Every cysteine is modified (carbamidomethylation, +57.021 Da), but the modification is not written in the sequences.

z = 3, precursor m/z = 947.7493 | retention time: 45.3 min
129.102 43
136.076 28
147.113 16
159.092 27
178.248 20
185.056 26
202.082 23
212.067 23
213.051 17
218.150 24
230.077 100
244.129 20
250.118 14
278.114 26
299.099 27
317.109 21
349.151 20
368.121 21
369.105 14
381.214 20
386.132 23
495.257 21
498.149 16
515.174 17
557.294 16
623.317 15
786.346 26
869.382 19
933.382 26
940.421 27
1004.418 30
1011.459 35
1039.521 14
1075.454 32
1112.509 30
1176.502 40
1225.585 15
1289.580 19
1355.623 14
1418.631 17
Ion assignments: 129.102 y1-H2O+ | 136.076 imm. Y | 147.113 y1+ | 159.092 imm. W | 202.082 a2+ | 212.067 b2-H2O+ | 213.051 b2-NH3+ | 218.150 y2+ | 230.077 b2+ | 244.129 internal DK | 250.118 internal NY-CO | 278.114 internal NY | 299.099 b3-H2O+ | 317.109 b3+ | 349.151 internal NYA | 381.214 y3+ | 386.132 b4-H2O+ | 495.257 y4+ | 515.174 b5-H2O+ | 623.317 y5+ | 786.346 y6+ | 869.382 y7-CH4SO+ | 933.382 y7+ | 940.421 y8-CH4SO+ | 1004.418 y8+ | 1011.459 y9-CH4SO+ | 1075.454 y9+ | 1112.509 y10-CH4SO+ | 1176.502 y10+ | 1225.585 y11-CH4SO+ | 1289.580 y11+ | 1418.631 y12+
Potential peptides:
- DNSSEWNYALDKELTAAM[+15.9949]M[+31.9898]QNYAK: 0.90
PTMs: oxidation on M18 and dioxidation on M19; Formula: C120H181N31O45S2; Theoretical neutral mass: 2840.2269 Da; Precursor error: -0.3 ppm; Bonds covered: 14 of 23; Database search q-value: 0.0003; Residues the ladder does not order: D1-N2, S4-K12

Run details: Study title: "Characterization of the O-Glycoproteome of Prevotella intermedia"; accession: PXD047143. Biological source: Prevotella intermedia ATCC 25611 = DSM 20706. The sample: strain: ATCC 25611. For digestion, trypsin was used. The instrument used was Orbitrap Fusion Lumos.